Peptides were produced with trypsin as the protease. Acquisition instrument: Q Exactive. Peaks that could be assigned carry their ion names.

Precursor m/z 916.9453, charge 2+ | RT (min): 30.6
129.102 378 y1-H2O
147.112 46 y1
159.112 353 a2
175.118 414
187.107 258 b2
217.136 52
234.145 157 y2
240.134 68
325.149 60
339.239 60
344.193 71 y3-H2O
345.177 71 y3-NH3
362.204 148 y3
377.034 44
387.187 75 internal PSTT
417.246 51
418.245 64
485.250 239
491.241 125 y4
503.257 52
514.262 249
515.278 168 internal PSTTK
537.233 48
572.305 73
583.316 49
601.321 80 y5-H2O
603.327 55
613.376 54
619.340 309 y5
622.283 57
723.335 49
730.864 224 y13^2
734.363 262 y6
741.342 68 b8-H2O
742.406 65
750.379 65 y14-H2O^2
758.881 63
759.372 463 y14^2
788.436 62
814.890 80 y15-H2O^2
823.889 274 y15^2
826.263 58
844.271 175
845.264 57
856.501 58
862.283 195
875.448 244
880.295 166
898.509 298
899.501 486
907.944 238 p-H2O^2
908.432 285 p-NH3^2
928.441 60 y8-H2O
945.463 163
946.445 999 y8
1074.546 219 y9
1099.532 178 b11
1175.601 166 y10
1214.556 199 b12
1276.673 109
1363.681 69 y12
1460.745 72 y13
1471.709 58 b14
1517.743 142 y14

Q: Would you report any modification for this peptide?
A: The answer is yes: deamidation on N12.

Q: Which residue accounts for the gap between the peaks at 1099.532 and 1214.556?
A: The residue mass of asparagine (N) with deamidation is 115.027, which matches the gap of 115.024.

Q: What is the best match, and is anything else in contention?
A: SVEGPSTTKPDN[Deamidated]KEQSK
Certainty: 0.99

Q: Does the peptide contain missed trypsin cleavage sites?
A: No cut occurred after K13, so the count is 1.

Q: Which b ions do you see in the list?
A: b2, b11, b12 and b14.

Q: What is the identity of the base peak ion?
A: m/z 946.445 is y8: the last 8 residues (PDNKEQSK), charge 1+.

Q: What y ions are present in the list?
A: y1, y2, y3, y4, y5, y6, y8, y9, y10, y12, y13, y14 and y15.